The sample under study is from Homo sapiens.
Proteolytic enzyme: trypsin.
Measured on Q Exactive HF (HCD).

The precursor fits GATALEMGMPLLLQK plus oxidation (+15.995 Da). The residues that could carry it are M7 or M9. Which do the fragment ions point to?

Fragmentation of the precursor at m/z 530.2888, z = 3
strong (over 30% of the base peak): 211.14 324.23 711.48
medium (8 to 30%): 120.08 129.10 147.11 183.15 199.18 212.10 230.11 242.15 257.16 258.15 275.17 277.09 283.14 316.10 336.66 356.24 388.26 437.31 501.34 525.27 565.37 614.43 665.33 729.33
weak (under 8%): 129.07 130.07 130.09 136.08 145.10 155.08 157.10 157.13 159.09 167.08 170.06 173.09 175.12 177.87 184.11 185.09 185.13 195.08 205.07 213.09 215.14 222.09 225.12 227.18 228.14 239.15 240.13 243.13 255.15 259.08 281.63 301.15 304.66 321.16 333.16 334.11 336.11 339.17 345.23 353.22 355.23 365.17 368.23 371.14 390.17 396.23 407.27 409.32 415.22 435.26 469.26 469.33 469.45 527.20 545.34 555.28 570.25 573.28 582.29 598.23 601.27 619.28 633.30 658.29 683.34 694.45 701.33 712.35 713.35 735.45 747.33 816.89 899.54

Result: site M7, GATALEM[Oxidation]GMPLLLQK. A modification at M7 accounts for b8 at 747.33 and y8 at 899.54, whereas one at M9 does not.

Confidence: 99%
Fragment assignments:
* 147.11 = y1
* 275.17 = y2
* 388.26 = y3
* 501.34 = y4
* 614.43 = y5
* 711.48 = y6
* 356.24 = y6++
* 899.54 = y8
* 129.07 = b2
* 230.11 = b3
* 301.15 = b4
* 747.33 = b8
* 129.10 = y1-H2O
* 130.09 = y1-NH3
* 257.16 = y2-H2O
* 258.15 = y2-NH3
* 694.45 = y6-NH3
* 212.10 = b3-H2O
* 283.14 = b4-H2O
* 396.23 = b5-H2O
* 525.27 = b6-H2O
* 683.34 = b8-CH4SO
* 729.33 = b8-H2O
* 145.10 = AT-CO internal
* 155.08 = AT-H2O internal
* 157.13 = AL-CO internal
* 173.09 = AT internal
* 183.15 = PL-CO internal
* 185.13 = AL internal
* 199.18 = LL-CO internal
* 205.07 = M[Oxidation]G internal
* 211.14 = PL internal
* 215.14 = LE-CO internal
* 225.12 = LE-H2O internal
* 227.18 = LL internal
* 242.15 = LQ internal
* 243.13 = LE internal
* 259.08 = EM[Oxidation]-H2O internal
* 277.09 = EM[Oxidation] internal
* 316.10 = EM[Oxidation]G-H2O internal
* 324.23 = PLL internal
* 334.11 = EM[Oxidation]G internal
* 336.11 = M[Oxidation]GM internal
* 355.23 = LLQ internal
* 390.17 = LEM[Oxidation] internal
* 415.22 = TALE internal
* 437.31 = PLLL internal
* 565.37 = PLLLQ internal